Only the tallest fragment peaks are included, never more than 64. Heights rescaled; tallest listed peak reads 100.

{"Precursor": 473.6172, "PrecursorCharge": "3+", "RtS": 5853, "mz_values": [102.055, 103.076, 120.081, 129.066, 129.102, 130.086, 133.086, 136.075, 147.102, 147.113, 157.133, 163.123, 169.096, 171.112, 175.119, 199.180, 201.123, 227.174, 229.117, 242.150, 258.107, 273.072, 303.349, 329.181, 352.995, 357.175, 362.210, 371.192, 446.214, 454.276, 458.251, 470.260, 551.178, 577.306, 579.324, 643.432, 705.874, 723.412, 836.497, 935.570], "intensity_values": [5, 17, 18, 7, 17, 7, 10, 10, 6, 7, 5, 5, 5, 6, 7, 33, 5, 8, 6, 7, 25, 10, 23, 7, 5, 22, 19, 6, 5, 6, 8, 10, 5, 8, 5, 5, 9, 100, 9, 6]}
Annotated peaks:
  102.055 immonium E
  129.066 int(GA)
  129.102 y1-H2O
  130.086 y1-NH3
  147.113 y1
  169.096 int(PA)
  171.112 int(LG)
  199.180 a2
  201.123 int(EV-CO)
  227.174 b2
  229.117 int(EV)
  242.150 int(LGA)
  258.107 int(GAE)
  357.175 int(GAEV)
  362.210 y7(2+)
  371.192 int(LGAE)
  454.276 y4
  577.306 int(PATHGL)
  723.412 y7
  836.497 y8
  935.570 y9
Leading candidate: ILGAEVIPATHGLK - 0.90
PTMs: none | Chemical formula: C65H111N17O18 | Error: +0.3 ppm | Explained intensity: 65% | Bonds covered: 6 of 13 | From protein: Tryptophan synthase beta chain (trpB, B9L5T4) | Residues: 159-172 | Measured neutral mass: 1417.830 Da | Order not fixed by the main ion series: G3-E5, P8-T10, H11-L13

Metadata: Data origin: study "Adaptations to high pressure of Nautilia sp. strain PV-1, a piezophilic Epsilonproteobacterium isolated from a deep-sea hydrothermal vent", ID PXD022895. The sample derives from Nautilia sp. PV-1. Recorded for this sample: strain: PV-1; material: cells; genome: NZ_CP026530. Proteolysis: trypsin. Recorded on Q Exactive HF.